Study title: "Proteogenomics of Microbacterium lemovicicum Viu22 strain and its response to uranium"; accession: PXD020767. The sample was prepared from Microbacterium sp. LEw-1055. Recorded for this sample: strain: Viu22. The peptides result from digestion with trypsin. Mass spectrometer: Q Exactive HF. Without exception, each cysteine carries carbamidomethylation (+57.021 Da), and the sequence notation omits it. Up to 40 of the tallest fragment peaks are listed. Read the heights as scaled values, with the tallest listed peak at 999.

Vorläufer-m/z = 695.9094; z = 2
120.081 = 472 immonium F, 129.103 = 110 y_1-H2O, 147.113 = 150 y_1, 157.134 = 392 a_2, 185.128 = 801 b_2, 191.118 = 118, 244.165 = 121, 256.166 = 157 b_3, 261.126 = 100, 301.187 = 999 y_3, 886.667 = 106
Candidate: IAAFGAFVSLLPGK (high, 90%)
Modified residues: none; Calculated mass: 1389.8020 Da; Precursor mass error: +1.6 ppm; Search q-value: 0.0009